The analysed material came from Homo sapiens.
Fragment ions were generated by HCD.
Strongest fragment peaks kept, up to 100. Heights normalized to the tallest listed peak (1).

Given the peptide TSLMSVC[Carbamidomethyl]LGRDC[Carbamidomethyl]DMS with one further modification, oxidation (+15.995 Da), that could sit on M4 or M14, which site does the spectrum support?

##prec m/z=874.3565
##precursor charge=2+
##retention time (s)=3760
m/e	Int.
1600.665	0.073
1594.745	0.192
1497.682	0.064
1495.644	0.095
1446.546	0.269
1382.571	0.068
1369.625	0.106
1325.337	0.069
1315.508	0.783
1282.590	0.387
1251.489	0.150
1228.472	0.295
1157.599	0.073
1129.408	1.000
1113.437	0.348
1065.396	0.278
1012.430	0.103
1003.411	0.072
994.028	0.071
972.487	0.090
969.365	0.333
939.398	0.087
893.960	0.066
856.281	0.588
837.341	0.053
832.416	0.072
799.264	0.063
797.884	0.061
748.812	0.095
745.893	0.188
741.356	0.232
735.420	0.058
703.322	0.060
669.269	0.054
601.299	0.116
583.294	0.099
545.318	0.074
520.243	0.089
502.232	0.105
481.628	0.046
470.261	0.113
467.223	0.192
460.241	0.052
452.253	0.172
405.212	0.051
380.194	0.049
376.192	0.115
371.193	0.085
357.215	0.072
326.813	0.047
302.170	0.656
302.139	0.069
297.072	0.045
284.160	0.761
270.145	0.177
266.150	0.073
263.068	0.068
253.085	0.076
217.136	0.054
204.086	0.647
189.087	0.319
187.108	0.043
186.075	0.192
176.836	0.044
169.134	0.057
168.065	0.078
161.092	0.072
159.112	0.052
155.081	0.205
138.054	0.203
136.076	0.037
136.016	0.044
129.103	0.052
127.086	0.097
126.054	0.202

Putting the modification on M14 matches y8 at 969.365, y9 at 1129.408 and y11 at 1315.508; putting it on M4 does not. The site is M14: TSLMSVC[Carbamidomethyl]LGRDC[Carbamidomethyl]DM[Oxidation]S.

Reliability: near certain
Fragment matches:
159.112 → SV-CO internal
161.092 → a2
187.108 → SV internal
189.087 → b2
253.085 → y2
263.068 → DM[Oxidation] internal
284.160 → b3-H2O
302.170 → b3
502.232 → b5-H2O
520.243 → b5
601.299 → b6-H2O
799.264 → y6
969.365 → y8
1129.408 → y9
1228.472 → y10
1315.508 → y11
1446.546 → y12
1495.644 → b13